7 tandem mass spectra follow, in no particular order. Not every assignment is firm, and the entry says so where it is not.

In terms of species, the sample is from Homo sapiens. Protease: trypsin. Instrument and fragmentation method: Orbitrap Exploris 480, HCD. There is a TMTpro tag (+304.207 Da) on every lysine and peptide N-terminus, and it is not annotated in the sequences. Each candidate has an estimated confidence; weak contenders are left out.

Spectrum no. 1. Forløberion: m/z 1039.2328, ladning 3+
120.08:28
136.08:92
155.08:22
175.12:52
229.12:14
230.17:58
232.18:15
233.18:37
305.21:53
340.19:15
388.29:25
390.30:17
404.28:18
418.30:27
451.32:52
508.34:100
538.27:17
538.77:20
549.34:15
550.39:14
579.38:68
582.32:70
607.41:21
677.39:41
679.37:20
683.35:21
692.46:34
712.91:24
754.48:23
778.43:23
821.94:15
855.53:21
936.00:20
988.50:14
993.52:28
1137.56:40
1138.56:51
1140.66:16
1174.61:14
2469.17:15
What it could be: none found
Neutral mass: 3114.677 Da

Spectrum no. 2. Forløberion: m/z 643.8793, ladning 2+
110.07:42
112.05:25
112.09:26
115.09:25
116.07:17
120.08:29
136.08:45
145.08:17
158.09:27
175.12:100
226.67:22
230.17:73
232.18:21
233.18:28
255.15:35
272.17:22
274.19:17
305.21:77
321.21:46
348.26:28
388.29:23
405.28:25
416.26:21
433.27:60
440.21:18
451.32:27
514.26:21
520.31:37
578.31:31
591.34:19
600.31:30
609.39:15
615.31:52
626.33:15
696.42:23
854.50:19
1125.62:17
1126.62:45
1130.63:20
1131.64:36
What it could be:
- QSASGTK: 65%
- another sequence or form: 35%
Neutral mass: 1285.744 Da
Peak identities: 305.21 -> whole tag, 405.28 -> a1, 433.27 -> b1, 451.32 -> y1, 520.31 -> b2, 591.34 -> b3, 609.39 -> y3, 696.42 -> y4, 854.50 -> y6

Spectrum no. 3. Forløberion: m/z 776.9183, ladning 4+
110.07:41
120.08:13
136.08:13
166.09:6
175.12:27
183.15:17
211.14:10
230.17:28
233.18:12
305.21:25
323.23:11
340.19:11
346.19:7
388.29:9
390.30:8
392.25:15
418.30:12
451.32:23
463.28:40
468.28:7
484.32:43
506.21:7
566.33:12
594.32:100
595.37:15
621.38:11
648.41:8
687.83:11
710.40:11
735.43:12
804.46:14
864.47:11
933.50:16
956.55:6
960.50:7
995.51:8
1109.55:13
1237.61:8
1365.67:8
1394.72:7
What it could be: no reliable match
Neutral mass: 3103.644 Da

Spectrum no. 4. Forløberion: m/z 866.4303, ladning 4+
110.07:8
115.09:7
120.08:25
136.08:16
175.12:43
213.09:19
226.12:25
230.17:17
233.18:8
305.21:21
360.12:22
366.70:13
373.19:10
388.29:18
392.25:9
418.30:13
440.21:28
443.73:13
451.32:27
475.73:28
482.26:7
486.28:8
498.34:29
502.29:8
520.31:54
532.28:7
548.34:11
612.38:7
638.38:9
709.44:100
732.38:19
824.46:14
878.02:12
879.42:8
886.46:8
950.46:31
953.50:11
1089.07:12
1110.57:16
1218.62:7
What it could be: no confident match
Neutral mass: 3461.692 Da

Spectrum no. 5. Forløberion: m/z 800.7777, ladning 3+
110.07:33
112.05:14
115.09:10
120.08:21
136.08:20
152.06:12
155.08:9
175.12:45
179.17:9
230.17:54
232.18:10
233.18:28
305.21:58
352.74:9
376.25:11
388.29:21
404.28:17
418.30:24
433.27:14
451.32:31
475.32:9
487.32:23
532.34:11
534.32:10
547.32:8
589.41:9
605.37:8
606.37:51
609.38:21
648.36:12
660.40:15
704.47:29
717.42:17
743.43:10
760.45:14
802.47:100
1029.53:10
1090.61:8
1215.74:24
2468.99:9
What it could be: not identified
Neutral mass: 2399.311 Da

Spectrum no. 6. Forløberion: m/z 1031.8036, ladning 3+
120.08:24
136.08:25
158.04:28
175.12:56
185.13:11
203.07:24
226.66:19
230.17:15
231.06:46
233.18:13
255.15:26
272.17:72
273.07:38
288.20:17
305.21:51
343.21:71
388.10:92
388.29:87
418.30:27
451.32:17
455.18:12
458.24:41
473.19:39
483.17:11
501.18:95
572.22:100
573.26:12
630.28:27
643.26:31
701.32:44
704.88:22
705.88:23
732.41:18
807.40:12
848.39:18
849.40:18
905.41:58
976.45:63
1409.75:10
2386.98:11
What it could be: unidentified
Neutral mass: 3092.389 Da

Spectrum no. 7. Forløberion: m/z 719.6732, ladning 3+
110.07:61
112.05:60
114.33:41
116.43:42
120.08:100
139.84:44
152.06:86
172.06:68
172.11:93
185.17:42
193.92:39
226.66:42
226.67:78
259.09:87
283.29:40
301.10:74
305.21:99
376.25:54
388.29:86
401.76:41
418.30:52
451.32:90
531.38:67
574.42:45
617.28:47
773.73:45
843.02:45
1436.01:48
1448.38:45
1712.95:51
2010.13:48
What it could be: no reliable match
Neutral mass: 2155.998 Da